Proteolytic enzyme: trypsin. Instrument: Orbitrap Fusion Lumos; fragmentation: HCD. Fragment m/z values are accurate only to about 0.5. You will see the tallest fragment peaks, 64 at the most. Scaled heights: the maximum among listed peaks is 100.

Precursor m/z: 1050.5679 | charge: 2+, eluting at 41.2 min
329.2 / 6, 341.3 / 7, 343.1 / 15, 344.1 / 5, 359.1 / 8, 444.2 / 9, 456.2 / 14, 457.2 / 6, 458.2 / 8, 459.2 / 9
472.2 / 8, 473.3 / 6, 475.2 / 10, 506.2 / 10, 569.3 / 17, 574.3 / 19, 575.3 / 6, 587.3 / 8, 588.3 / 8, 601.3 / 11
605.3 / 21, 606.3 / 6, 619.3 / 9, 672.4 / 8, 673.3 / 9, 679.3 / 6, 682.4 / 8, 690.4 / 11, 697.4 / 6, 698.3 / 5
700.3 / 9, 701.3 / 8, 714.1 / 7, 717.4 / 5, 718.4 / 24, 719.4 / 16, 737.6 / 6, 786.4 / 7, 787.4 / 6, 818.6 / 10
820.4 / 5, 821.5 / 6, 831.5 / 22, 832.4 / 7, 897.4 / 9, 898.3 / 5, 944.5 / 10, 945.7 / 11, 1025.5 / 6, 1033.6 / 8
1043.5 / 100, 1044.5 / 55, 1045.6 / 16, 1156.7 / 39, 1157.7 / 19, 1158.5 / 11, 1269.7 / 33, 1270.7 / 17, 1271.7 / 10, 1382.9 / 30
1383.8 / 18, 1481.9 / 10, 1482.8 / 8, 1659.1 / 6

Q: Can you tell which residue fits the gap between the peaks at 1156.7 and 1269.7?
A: They sit 113.0 apart, and that matches leucine or isoleucine (L/I) (residue mass 113.1).

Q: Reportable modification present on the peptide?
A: No, there is none to report.

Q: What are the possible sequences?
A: IGGDEFVILLPQTEIQEAK [confident, 99%]

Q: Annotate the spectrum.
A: y3-H2O = 329.2, b4 = 343.1, a5 = 444.2, y4-NH3 = 458.2, b5 = 472.2, y4 = 475.2, y5 = 588.3, b6-H2O = 601.3, b6 = 619.3, a7 = 690.4, b7-H2O = 700.3, y6 = 717.4, b7 = 718.4, y7 = 818.6, b8 = 831.5, b8 isotope = 832.4, b9 = 944.5, y9-H2O = 1025.5, y9 = 1043.5, y9 isotope = 1044.5, y10 = 1156.7, y10 isotope = 1157.7, y11 = 1269.7, y11 isotope = 1270.7, y12 = 1382.9, y13 = 1481.9, y13 isotope = 1482.8